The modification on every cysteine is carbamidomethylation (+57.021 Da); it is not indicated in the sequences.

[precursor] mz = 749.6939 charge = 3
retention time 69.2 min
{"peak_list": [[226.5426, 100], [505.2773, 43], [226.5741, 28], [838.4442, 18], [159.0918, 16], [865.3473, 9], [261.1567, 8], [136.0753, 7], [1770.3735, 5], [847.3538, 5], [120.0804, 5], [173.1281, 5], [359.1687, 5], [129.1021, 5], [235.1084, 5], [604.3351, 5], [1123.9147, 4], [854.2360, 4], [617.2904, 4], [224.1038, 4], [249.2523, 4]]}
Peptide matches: {"AFRDNCTWGTTVYAVPFNK": "90%"}
PTMs: only the fixed ones
Error: +0.9 ppm
Share of listed intensity explained: 45%
Backbone bonds with an ion: 5 of 18
From protein: Carbohydrate ABC transporter substrate-binding protein, CUT1 family (SAMN02745226_01350, A0A1M7SYG6)
Peaks accounted for:
120.08	immonium F
129.10	y1-18
136.08	immonium Y
159.09	immonium W
235.11	int(YA)
261.16	y2
359.17	int(PFN)
505.28	y4
604.34	y5
838.44	y7
847.35	b7-18
865.35	b7

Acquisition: The biological source of the sample is Fervidobacterium gondwanense DSM 13020. Recorded for this sample: strain: DSM 13020; genome: CP126501. The digesting enzyme was trypsin. The instrument was Orbitrap Exploris 480.